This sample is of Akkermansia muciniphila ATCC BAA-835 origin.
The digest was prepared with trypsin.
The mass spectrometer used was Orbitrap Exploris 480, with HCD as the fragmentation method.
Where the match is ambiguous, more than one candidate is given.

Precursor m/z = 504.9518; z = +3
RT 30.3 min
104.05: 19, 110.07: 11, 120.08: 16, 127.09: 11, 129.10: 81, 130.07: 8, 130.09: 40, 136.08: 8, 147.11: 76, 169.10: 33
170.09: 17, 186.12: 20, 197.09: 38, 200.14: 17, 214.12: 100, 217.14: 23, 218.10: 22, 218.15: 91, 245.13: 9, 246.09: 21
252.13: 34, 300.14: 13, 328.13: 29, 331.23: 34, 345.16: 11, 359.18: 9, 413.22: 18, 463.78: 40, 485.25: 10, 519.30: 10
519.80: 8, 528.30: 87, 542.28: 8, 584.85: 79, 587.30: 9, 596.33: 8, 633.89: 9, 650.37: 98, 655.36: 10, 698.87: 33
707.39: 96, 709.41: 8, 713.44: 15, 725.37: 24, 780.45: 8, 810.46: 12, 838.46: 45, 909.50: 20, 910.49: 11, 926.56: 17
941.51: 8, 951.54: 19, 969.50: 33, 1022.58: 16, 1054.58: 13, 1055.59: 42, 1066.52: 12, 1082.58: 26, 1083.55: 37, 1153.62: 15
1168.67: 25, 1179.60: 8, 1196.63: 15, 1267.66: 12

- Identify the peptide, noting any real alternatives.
  VNMLEGRPWVIAK
Certainty: secure

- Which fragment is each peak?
  y1 +K = 147.11, y2 +A = 218.15, y3 +I = 331.23, y6 +PWV = 713.44, y8 +GR = 926.56, y8^2+ = 463.78, y9 +E = 1055.59, y9^2+ = 528.30, y10^2+ +L = 584.85, y11^2+ +M = 650.37, y12^2+ +N = 707.39, b2 +VN = 214.12, b3 +M = 345.16, b9^2+ = 542.28, y1-H2O = 129.10, y1-NH3 = 130.09, y2-H2O = 200.14, y9-H2O^2+ = 519.30, y9-NH3^2+ = 519.80, y12-NH3^2+ = 698.87, b2-NH3 = 197.09, b3-NH3 = 328.13, b9-NH3 = 1066.52, a2 = 186.12, int. ML-CO = 217.14, int. NM-CO = 218.10, int. ML = 245.13, int. NM = 246.09, int. NML = 359.18, imm(M) = 104.05

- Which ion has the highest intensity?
  m/z 214.12 is due to b2, that is, the first 2 residues (VN), charge 1+.

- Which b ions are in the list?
  b2, b3 and b9.